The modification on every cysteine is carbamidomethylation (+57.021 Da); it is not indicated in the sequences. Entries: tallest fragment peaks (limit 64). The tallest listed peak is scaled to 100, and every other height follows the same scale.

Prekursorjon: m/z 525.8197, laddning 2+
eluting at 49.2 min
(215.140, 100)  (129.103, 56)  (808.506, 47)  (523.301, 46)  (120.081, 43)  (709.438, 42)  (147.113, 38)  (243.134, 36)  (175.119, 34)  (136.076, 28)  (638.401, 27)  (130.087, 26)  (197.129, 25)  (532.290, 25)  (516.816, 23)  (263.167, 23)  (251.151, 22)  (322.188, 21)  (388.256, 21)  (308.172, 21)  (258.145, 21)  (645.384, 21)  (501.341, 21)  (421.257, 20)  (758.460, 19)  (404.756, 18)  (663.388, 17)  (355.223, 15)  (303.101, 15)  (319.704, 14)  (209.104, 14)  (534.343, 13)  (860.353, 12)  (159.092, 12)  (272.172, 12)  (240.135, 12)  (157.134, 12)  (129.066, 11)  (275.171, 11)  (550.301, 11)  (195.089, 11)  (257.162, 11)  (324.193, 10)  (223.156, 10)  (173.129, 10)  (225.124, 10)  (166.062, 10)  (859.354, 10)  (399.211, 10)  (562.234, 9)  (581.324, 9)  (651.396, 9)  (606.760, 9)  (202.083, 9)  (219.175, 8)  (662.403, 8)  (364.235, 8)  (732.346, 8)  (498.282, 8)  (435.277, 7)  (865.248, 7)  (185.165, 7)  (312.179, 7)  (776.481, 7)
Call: EIVAHIIQK
Est. probability: 99%
Modifications: none
Formula: C48H83N13O13
Calculated monoisotopic mass: 1049.6233 Da
Precursor mass error: +1.4 ppm
Bonds covered: 7 of 8
From protein: SUMO-interacting motif-containing protein 1 (SIMC1, Q8NDZ2)
Position in protein: 504-512
Organism: Homo sapiens
Neutral mass: 1049.625 Da
Identified fragments: y1-H2O at 129.103 | y1-NH3 at 130.087 | y1 at 147.113 | int AH at 209.104 | a2 at 215.140 | int HI-CO at 223.156 | b2-H2O at 225.124 | b2 at 243.134 | int HI at 251.151 | y2-H2O at 257.162 | y2-NH3 at 258.145 | y2 at 275.171 | int VAH at 308.172 | y5^2+ at 319.704 | int AHI at 322.188 | b3-H2O at 324.193 | y6^2+ at 355.223 | int HII at 364.235 | y3 at 388.256 | y7^2+ at 404.756 | int IVAH at 421.257 | y4 at 501.341 | prec-H2O^2+ at 516.816 | b5-H2O at 532.290 | b5 at 550.301 | y5 at 638.401 | b6 at 663.388 | y6 at 709.438 | b7-H2O at 758.460 | y7 at 808.506

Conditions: The specimen is from Homo sapiens. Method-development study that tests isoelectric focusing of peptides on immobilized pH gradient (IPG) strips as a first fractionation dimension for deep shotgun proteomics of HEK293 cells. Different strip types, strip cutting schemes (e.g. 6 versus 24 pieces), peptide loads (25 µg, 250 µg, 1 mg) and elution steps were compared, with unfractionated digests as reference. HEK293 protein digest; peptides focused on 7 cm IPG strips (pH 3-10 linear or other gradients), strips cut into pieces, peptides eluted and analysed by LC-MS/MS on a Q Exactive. The sample: run type: fraction series; strain: HEK293; material: cells; dose: 250 µg peptide; fraction: 06. The enzyme used for digestion was trypsin. The experiment used HCD for fragmentation.